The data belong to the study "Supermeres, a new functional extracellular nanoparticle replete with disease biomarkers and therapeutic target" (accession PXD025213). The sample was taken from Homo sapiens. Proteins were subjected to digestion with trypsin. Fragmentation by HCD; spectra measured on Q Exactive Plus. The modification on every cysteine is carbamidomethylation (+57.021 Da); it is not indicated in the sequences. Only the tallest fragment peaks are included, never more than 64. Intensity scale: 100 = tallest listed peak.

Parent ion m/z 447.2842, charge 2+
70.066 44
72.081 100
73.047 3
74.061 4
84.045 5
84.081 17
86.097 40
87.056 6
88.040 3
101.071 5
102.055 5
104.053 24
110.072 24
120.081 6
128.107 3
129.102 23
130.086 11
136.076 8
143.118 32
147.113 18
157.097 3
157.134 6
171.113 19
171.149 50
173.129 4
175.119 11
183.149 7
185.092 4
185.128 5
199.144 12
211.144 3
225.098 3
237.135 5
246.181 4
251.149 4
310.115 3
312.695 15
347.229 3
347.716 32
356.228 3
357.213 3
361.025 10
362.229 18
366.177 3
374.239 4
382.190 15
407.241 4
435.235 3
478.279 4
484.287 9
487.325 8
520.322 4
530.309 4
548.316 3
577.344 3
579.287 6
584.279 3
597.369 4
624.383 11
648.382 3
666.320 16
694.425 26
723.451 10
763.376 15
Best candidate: AVVHIQVK (99%)
Mods: none; Chemical formula: C41H72N12O10; Calculated monoisotopic mass: 892.5494 Da; Mass error: +4.9 ppm; Explained intensity: 60%; Protein match: Calsyntenin-2 (CLSTN2, Q9H4D0); Protein positions: 144-151; Measured neutral mass: 892.554 Da
Matched peaks: y1 +K at 147.113 | y2 +V at 246.181 | y3 +Q at 374.239 | y4 +I at 487.325 | y5 +H at 624.383 | y5²⁺ at 312.695 | y6 +V at 723.451 | y6²⁺ at 362.229 | b2 +AV at 171.113 | b4 +VH at 407.241 | b5 +I at 520.322 | b6 +Q at 648.382 | y1-H2O at 129.102 | y1-NH3 at 130.086 | y3-H2O at 356.228 | y3-NH3 at 357.213 | a2 at 143.118 | internal VV-CO at 171.149 | internal VV at 199.144 | internal VH at 237.135 | internal HI at 251.149 | internal VHIQ at 478.279 | immonium V at 72.081 | immonium Q-NH3 at 84.045 | immonium K-NH3 at 84.081 | immonium L/I at 86.097 | immonium Q at 101.071 | immonium H at 110.072